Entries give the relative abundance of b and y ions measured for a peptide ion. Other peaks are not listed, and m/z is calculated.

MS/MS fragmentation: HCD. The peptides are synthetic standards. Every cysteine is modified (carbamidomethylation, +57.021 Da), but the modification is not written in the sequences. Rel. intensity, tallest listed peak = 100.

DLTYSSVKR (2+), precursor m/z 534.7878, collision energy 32
175.119 20 y1
229.118 54 b2
288.677 5 y5^2
303.214 5 y2
330.166 28 b3
370.208 20 y6^2
402.282 5 y3
420.732 52 y7^2
477.274 11 y8^2
489.314 28 y4
576.346 100 y5
739.410 85 y6
840.457 86 y7

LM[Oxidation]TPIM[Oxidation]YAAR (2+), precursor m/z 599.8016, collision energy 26
175.119 8 y1
246.156 3 y2
261.127 73 b2
362.174 42 b3
419.218 23 y7^2
469.742 24 y8^2
480.257 5 y4
543.260 12 y9^2
627.292 10 y5
740.376 4 y6
837.429 100 y7
938.476 86 y8
953.447 51 b8

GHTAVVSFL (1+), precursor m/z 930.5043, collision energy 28
195.088 19 b2
296.135 21 b3
367.172 43 b4
466.241 100 b5
565.309 75 b6
652.341 31 b7
799.410 30 b8

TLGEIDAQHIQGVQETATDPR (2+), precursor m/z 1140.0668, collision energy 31
175.119 6 y1
272.172 100 y2
401.203 2 b4
559.283 1 y5
825.913 2 y15^2
917.432 2 y8
965.469 6 b9
1033.001 1 y19^2
1073.522 4 y10
1078.553 6 b10
1201.581 5 y11
1206.611 3 b11
1314.665 1 y12
1362.701 3 b13
1451.724 3 y13

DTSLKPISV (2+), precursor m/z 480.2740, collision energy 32
118.086 64 y1
205.118 100 y2
217.082 43 b2
304.114 14 b3
318.202 2 y3
415.255 96 y4
417.198 11 b4
543.350 47 y5
545.293 5 b5
642.346 16 b6
656.434 15 y6
743.466 51 y7
755.430 23 b7
842.462 11 b8

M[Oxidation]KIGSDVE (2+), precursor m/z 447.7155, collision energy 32
148.060 100 y1
247.129 12 y2
276.138 25 b2
324.655 10 b6^2
389.222 21 b3
446.243 3 b4
533.275 4 b5
648.302 74 b6
747.371 12 b7

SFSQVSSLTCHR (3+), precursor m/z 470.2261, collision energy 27
175.119 11 y1
235.108 41 b2
236.608 2 y3^2
287.132 7 y4^2
312.178 9 y2
322.140 5 b3
343.674 5 y5^2
387.190 10 y6^2
430.706 31 y7^2
450.198 2 b4
472.209 22 y3
480.240 41 y8^2
544.269 9 y9^2
549.267 3 b5
573.256 48 y4
587.785 100 y10^2
661.320 5 y11^2
686.340 18 y5
773.372 31 y6
860.404 81 y7
959.473 45 y8

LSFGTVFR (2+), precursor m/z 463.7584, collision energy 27
175.119 4 y1
201.123 32 b2
322.187 6 y2
363.700 8 y6^2
405.213 1 b4
421.256 8 y3
522.303 16 y4
579.325 70 y5
726.393 100 y6
813.425 70 y7